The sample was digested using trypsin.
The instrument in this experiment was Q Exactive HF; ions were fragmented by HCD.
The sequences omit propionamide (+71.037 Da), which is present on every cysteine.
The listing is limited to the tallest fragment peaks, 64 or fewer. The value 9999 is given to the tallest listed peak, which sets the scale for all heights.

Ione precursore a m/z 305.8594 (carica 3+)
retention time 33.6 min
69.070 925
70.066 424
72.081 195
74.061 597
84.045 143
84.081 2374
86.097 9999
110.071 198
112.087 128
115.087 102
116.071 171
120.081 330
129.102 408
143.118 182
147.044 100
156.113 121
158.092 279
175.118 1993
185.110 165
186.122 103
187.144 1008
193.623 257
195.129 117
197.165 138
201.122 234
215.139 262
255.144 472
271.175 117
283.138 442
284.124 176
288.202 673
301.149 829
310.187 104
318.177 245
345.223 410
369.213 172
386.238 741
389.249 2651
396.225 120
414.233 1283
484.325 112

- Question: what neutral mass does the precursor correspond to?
  The m/z less the proton mass (1.00728), all multiplied by 3, is 914.556 Da.

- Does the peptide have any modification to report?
  No modification to report.

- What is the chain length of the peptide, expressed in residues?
  A total of 8 residues.

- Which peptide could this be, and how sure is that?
  KGDIITIR - near certain

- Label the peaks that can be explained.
  imm. T	74.06
imm. K-NH3	84.08
imm. L/I	86.10
imm. R-NH3	112.09
y1-NH3	158.09
y1	175.12
b2	186.12
int. IT-CO	187.14
y3++	195.13
int. IT	215.14
y2-NH3	271.18
b3-H2O	283.14
b3-NH3	284.12
y2	288.20
b3	301.15
a4	386.24
y3	389.25
b4-H2O	396.23
b4	414.23
y4-H2O	484.33

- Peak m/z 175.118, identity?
  m/z 175.118 corresponds to y1, i.e. the last residue (R), charge 1+.